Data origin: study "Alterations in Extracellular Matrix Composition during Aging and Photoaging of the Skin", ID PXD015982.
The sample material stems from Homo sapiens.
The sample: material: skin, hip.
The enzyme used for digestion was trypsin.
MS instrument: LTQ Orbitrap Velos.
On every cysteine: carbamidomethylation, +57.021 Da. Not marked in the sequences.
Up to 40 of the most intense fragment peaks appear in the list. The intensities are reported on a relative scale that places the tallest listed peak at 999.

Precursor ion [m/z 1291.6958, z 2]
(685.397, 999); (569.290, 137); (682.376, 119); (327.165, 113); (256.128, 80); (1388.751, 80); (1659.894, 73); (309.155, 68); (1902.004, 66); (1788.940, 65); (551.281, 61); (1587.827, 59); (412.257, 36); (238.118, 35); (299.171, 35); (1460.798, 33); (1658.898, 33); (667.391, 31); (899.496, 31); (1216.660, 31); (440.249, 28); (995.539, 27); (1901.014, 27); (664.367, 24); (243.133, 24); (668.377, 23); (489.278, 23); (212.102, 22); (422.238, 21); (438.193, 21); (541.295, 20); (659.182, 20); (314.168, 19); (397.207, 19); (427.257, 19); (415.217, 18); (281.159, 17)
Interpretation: PGTALELLEAQAATGFIVDPVSNLR (0.99)
Elemental formula: C115H188N30O37
Monoisotopic mass: 2581.3752 Da
Share of listed intensity explained: 87%
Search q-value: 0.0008
Order taken from the database: P1-T3, L8-E9, Q11-A12, A13-T14, G15-I17, V18-D19, P20-V21, S22-R25
Matched peaks:
- 238.12: b3-H2O
- 243.13: int. LE
- 256.13: b3
- 299.17: a4
- 309.16: b4-H2O
- 314.17: int. ALE
- 327.17: b4
- 412.26: a5
- 415.22: int. TALE
- 422.24: b5-H2O
- 427.26: int. ALEL
- 440.25: b5
- 489.28: y4
- 541.30: a6
- 551.28: b6-H2O
- 569.29: b6
- 664.37: b7-H2O
- 667.39: y6-H2O
- 668.38: y6-NH3
- 682.38: b7
- 685.40: y6
- 899.50: y8
- 995.54: b10
- 1216.66: y11
- 1388.75: y13
- 1587.83: y15
- 1658.90: y16
- 1901.01: y18